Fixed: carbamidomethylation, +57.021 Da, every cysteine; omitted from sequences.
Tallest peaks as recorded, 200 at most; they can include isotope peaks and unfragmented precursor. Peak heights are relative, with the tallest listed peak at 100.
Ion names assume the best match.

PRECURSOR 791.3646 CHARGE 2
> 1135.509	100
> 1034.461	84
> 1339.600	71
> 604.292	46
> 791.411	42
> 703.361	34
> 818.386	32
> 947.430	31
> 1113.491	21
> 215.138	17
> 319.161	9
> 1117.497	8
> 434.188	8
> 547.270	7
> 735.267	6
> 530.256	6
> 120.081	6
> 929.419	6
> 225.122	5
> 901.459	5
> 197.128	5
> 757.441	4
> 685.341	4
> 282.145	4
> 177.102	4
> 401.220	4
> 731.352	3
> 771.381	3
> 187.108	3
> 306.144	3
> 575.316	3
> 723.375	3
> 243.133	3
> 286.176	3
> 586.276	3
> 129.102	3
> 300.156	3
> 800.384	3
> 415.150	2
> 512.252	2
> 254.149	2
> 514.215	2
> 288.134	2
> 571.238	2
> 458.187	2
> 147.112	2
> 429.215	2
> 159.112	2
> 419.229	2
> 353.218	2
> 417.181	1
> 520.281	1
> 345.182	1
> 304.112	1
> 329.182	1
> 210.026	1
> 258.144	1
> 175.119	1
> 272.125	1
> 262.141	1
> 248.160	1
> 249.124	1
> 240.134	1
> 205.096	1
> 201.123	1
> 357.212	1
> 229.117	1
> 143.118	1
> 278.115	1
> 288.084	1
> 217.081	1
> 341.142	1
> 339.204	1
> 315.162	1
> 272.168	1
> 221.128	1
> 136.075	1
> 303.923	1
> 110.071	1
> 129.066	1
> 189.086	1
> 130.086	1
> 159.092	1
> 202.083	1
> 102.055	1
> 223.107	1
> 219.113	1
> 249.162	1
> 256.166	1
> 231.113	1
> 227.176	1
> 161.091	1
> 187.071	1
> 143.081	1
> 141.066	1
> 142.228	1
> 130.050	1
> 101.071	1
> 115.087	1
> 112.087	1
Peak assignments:
- a1, 102.055
- imm(F), 120.081
- y1-H2O, 129.102
- y1-NH3, 130.086
- y1, 147.112
- internal TS-CO, 161.091
- internal GF-CO, 177.102
- internal TS, 189.086
- internal LD-CO, 201.123
- internal GF, 205.096
- a2, 215.138
- internal SE, 217.081
- internal FT-CO, 221.128
- b2-H2O, 225.122
- internal LD, 229.117
- internal FT-H2O, 231.113
- b2, 243.133
- internal FT, 249.124
- y2, 262.141
- internal DVG, 272.125
- b3-H2O, 282.145
- internal DGD, 288.084
- internal GFT-H2O, 288.134
- b3, 300.156
- internal GFT, 306.144
- y3, 319.161
- internal IGFT, 419.229
- b4-H2O, 429.215
- y4, 434.188
- b5-H2O, 530.256
- y5, 547.270
- y6-H2O, 586.276
- y6, 604.292
- y7, 703.361
- y8-H2O, 800.384
- y8, 818.386
- y9-H2O, 929.419
- y9, 947.430
- y10, 1034.461
- y11-H2O, 1117.497
- y11, 1135.509
- y13, 1339.600
Candidate peptides:
1. EIGFTSEDVGLDGDK, 0.99
Mass error: -3.8 ppm | Protein match: S-adenosylmethionine synthase (PPAR00522_LOCUS7771, A0A7S0YBR9) | Precursor neutral mass: 1580.715 Da

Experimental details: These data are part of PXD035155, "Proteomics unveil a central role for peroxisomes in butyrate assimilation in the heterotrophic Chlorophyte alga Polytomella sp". Material from Polytomella sp. SAG 198.80 was analysed. Protease used: trypsin. Measurements were performed with Q Exactive HF as the instrument.